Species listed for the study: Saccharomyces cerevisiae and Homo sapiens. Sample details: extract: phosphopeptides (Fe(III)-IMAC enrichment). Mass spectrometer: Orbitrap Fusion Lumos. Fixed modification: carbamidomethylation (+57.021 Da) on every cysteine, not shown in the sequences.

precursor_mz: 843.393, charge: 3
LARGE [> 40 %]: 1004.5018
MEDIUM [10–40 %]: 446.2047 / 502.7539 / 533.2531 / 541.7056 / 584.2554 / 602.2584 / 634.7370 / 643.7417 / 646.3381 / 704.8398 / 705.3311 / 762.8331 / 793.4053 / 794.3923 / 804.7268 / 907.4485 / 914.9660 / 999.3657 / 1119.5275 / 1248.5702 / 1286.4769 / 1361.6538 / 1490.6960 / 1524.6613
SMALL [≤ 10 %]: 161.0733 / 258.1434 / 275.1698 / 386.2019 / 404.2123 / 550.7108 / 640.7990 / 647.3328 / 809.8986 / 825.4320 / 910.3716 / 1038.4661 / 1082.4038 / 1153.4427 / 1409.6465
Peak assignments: y8 1004.5018, y9 1119.5275, y10 1248.5702, y8^2 502.7539, b13^2 762.8331, y5 646.3381, b4 446.2047, y15^2 914.9660, y11 1361.6538, y6 793.4053, y7 907.4485, b10^2 584.2554, y12 1490.6960, b13 1524.6613, b6-H3PO4 602.2584, y2-NH3 258.1434, y13^2 809.8986, b9 1038.4661, y2 275.1698, b8 910.3716, y3 404.2123, y5 M+1 647.3328, y3-H2O 386.2019, b11^2 640.7990, a2 161.0733
Best hit: GMKESS[+79.9663]PLKELEDPNFIEEQK
Confidence: moderate
Next best: GMKES[+79.9663]SPLKELEDPNFIEEQK - very low
Positional isomers that this scan does not fully resolve.